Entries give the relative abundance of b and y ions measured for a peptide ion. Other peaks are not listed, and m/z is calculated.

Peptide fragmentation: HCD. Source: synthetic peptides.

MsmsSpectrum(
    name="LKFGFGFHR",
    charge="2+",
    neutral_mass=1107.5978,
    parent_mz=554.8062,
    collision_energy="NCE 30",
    mz_values=[175.119, 242.186, 312.178, 332.172, 360.682, 389.255, 434.217, 459.246, 498.264, 516.268, 663.336, 720.358, 867.426, 934.493, 995.521],
    intensity_values=[1110, 1914, 256, 66, 61, 928, 660, 206, 2479, 848, 663, 3198, 10000, 85, 207],
    ion=["y1", "b2", "y2", "y5^2", "y6^2", "b3", "y7^2", "y3", "y8^2", "y4", "y5", "y6", "y7", "b8", "y8"]
)

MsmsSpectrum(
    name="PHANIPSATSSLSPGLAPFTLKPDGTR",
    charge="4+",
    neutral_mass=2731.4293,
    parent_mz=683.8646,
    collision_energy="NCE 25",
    mz_values=[333.188, 394.706, 420.199, 445.230, 488.746, 490.609, 519.619, 532.262, 533.283, 545.268, 566.311, 588.804, 601.830, 632.320, 649.018, 658.372, 673.363, 680.846, 686.883, 717.368, 735.409, 778.925, 788.405, 835.467, 878.983, 889.453, 922.499, 923.478, 976.485, 1063.517, 1131.616, 1176.601, 1263.633],
    intensity_values=[493, 194, 98, 443, 196, 4778, 1530, 598, 306, 522, 1099, 581, 649, 1807, 107, 315, 219, 94, 1045, 164, 10000, 4631, 421, 744, 443, 269, 244, 125, 224, 576, 712, 347, 414],
    ion=["y3", "b8^2", "b4", "b9^2", "b10^2", "y14^3", "y15^3", "b11^2", "b5", "y5", "y10^2", "b12^2", "y11^2", "b13^2", "y19^3", "y12^2", "y6", "b14^2", "y13^2", "b7", "y14^2", "y15^2", "b8", "y16^2", "y17^2", "b9", "y18^2", "b19^2", "b10", "b11", "y10", "b12", "b13"]
)

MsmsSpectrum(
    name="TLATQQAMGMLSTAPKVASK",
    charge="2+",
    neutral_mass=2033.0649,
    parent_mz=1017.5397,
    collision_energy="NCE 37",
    mz_values=[147.113, 215.139, 234.145, 286.176, 305.182, 387.224, 404.250, 629.398, 696.373, 700.435, 801.483, 888.515, 1001.599, 1189.661, 1320.701, 1391.739, 1502.734, 1519.797],
    intensity_values=[1202, 6240, 1169, 2209, 2639, 829, 1741, 10000, 1091, 2286, 971, 2307, 1462, 3894, 1541, 1871, 1026, 673],
    ion=["y1", "b2", "y2", "b3", "y3", "b4", "y4", "y6", "y14^2", "y7", "y8", "y9", "y10", "y12", "y13", "y14", "b15", "y15"]
)

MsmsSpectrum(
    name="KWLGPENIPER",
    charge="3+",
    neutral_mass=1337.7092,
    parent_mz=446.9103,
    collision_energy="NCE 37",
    mz_values=[158.094, 175.119, 201.111, 243.147, 257.653, 291.674, 304.162, 315.182, 379.196, 401.214, 428.266, 485.287, 514.298, 582.340, 628.341, 711.382, 757.384, 825.425, 911.458],
    intensity_values=[288, 3691, 1021, 75, 26, 45, 1033, 170, 45, 10000, 735, 2125, 776, 173, 1047, 705, 196, 963, 48],
    ion=["b2^2", "y1", "y3^2", "b4^2", "y4^2", "b5^2", "y2", "b2", "y6^2", "y3", "b3", "b4", "y4", "b5", "y5", "b6", "y6", "b7", "y8"]
)

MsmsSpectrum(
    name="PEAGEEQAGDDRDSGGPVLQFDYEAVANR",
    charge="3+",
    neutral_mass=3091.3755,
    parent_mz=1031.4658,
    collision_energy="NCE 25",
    mz_values=[175.119, 227.103, 298.140, 360.199, 484.204, 530.305, 613.246, 659.347, 663.328, 685.776, 761.388, 822.410, 884.374, 937.437, 940.917, 1055.003, 1084.506, 1141.028, 1212.564, 1325.648],
    intensity_values=[2834, 9976, 3130, 3062, 5396, 3000, 3960, 2505, 4958, 3455, 2988, 7583, 7100, 6426, 4473, 5435, 10000, 5005, 6328, 6821],
    ion=["y1", "b2", "b3", "y3", "b5", "y5", "b6", "y6", "y11^2", "b13^2", "y13^2", "y7", "b18^2", "y8", "b19^2", "y19^2", "y9", "y21^2", "y10", "y11"]
)

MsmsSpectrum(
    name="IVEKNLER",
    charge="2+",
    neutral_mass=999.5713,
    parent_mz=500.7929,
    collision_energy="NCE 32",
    mz_values=[175.119, 213.160, 304.162, 330.195, 342.202, 394.717, 417.246, 444.251, 470.297, 531.289, 584.340, 659.383, 697.424, 788.426, 826.467, 887.495],
    intensity_values=[959, 2267, 358, 804, 252, 1519, 531, 4097, 56, 2676, 112, 3254, 41, 10000, 99, 2050],
    ion=["y1", "b2", "y2", "y5^2", "b3", "y6^2", "y3", "y7^2", "b4", "y4", "b5", "y5", "b6", "y6", "b7", "y7"]
)

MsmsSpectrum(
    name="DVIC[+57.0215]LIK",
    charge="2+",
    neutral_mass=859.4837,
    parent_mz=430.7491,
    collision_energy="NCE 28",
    mz_values=[147.113, 215.103, 260.197, 323.701, 328.187, 373.236, 373.281, 488.217, 533.312, 601.301, 646.396, 745.464],
    intensity_values=[751, 2263, 688, 850, 181, 117, 575, 170, 2993, 105, 10000, 33],
    ion=["y1", "b2", "y2", "y5^2", "b3", "y6^2", "y3", "b4", "y4", "b5", "y5", "y6"]
)

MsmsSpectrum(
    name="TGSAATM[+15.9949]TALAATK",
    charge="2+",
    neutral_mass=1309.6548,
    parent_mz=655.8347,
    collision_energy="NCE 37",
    mz_values=[147.113, 159.076, 246.108, 248.160, 317.146, 319.198, 388.183, 390.235, 503.319, 574.356, 675.404, 822.439, 923.487, 994.524, 1065.561],
    intensity_values=[5366, 10000, 6196, 4978, 2339, 4202, 1384, 5176, 3120, 3184, 4739, 2856, 3594, 1875, 1118],
    ion=["y1", "b2", "b3", "y2", "b4", "y3", "b5", "y4", "y5", "y6", "y7", "y8", "y9", "y10", "y11"]
)

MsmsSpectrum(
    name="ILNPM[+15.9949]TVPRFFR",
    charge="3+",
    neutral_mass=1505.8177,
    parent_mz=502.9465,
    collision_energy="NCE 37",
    mz_values=[175.119, 227.175, 322.187, 341.218, 361.708, 411.243, 461.767, 469.256, 535.284, 583.811, 640.832, 697.374, 722.410, 821.478, 922.526],
    intensity_values=[5308, 6997, 592, 888, 2996, 3025, 3823, 1035, 1635, 10000, 8008, 4019, 1920, 375, 807],
    ion=["y1", "b2", "y2", "b3", "y5^2", "y6^2", "y7^2", "y3", "y8^2", "y9^2", "y10^2", "y11^2", "y5", "y6", "y7"]
)

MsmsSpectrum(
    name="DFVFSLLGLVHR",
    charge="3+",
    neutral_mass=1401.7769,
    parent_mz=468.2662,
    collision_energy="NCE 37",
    mz_values=[156.593, 175.119, 263.103, 291.180, 312.178, 347.722, 362.171, 411.246, 447.780, 524.330, 581.352, 694.436, 807.520, 894.552, 1041.620],
    intensity_values=[248, 2491, 4106, 291, 1002, 826, 372, 1971, 231, 1146, 10000, 5571, 1583, 3611, 447],
    ion=["y2^2", "y1", "b2", "y5^2", "y2", "y6^2", "b3", "y3", "y8^2", "y4", "y5", "y6", "y7", "y8", "y9"]
)

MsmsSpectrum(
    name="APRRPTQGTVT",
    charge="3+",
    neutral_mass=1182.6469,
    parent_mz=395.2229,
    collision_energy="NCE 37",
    mz_values=[120.066, 340.204, 404.233, 430.235, 432.744, 483.267],
    intensity_values=[10000, 1366, 654, 850, 2705, 3389],
    ion=["y1", "b6^2", "b7^2", "y8^2", "b8^2", "b9^2"]
)

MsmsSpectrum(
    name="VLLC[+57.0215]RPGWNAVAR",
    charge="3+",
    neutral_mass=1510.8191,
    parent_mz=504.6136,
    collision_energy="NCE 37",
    mz_values=[175.119, 213.160, 246.156, 345.224, 387.206, 416.262, 435.733, 513.783, 530.305, 593.799, 650.341, 669.361, 706.883, 739.428, 773.405, 870.458],
    intensity_values=[3777, 1622, 233, 185, 191, 653, 329, 296, 310, 3030, 10000, 505, 3169, 218, 249, 3586],
    ion=["y1", "b2", "y2", "y3", "y7^2", "y4", "y8^2", "y9^2", "y5", "y10^2", "y11^2", "b12^2", "y12^2", "b6", "y7", "y8"]
)

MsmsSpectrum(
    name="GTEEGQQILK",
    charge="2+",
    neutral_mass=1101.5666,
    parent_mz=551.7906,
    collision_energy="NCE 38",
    mz_values=[147.113, 159.076, 260.197, 288.119, 373.281, 501.340, 523.280, 629.398, 686.420, 815.462, 944.505],
    intensity_values=[8657, 4534, 7681, 562, 3870, 2886, 570, 1184, 10000, 6182, 2996],
    ion=["y1", "b2", "y2", "b3", "y3", "y4", "y9^2", "y5", "y6", "y7", "y8"]
)

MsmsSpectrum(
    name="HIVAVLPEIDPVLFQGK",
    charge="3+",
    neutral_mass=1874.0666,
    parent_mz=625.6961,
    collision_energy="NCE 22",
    mz_values=[147.113, 204.134, 251.150, 260.666, 317.208, 332.193, 350.219, 365.734, 394.737, 421.256, 430.255, 452.250, 479.261, 486.797, 508.792, 520.324, 544.311, 573.314, 592.345, 592.837, 621.840, 633.408, 642.372, 678.382, 691.414, 698.914, 730.461, 772.448, 788.466, 859.504, 903.493, 972.588, 1016.578, 1087.615, 1145.620, 1242.673, 1283.736],
    intensity_values=[77, 349, 295, 46, 278, 388, 199, 609, 4697, 404, 858, 1021, 939, 680, 423, 3503, 192, 32, 905, 509, 8750, 10000, 280, 333, 406, 209, 84, 63, 5449, 3093, 3416, 482, 1038, 1183, 304, 754, 80],
    ion=["y1", "y2", "b2", "b5^2", "b6^2", "y3", "b3", "b7^2", "y7^2", "b4", "b8^2", "y8^2", "y4", "b9^2", "y9^2", "b5", "b10^2", "y10^2", "y5", "b11^2", "y11^2", "b6", "b12^2", "y12^2", "y6", "b13^2", "b7", "b14^2", "y7", "b8", "y8", "b9", "y9", "b10", "y10", "y11", "b12"]
)